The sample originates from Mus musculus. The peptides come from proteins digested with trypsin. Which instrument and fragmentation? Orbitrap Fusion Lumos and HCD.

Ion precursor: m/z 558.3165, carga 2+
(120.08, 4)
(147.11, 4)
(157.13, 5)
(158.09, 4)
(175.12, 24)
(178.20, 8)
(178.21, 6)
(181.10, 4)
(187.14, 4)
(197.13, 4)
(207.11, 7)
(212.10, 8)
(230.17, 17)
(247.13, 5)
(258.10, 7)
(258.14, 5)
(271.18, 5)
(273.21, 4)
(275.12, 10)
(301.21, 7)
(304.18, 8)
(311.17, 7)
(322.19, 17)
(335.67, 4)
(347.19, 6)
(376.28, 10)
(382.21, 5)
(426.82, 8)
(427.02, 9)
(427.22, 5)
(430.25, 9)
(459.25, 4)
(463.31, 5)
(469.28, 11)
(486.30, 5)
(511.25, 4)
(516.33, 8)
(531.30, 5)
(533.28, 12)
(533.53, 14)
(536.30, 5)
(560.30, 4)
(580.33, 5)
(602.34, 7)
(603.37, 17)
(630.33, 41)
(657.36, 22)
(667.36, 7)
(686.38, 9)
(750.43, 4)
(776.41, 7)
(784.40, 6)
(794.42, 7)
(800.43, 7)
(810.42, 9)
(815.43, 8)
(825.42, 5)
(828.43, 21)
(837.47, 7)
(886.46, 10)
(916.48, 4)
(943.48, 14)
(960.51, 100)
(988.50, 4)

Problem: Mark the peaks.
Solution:
y1+ +R 175.12
y4+ +PTL 486.30
y6+ +EA 686.38
y7+ +E 815.43
b1+ +[+229.1629]-A 301.21
b2+ +E 430.25
b4+ +EA 630.33
b6+ +PT 828.43
y1-NH3+ 158.09
y2-NH3+ 271.18
y4-NH3+ 469.28
b6-H2O+ 810.42
a1+ 273.21
a3+ 531.30
a4+ 602.34
a6+ 800.43
tag ion 230.17

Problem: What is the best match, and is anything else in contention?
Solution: [+229.1629]-AEEAPTLR
ID confidence: 0.99
Also possible: none found

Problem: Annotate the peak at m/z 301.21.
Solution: m/z 301.21 is labelled b1+, which refers to the first residue (A), charge 1+.

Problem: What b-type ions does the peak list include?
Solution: b1, b2, b4 and b6.

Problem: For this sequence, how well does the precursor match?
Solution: The calculated m/z equals 558.3165; accordingly, the error equals -0.1 ppm.

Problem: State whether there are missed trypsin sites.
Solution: None present.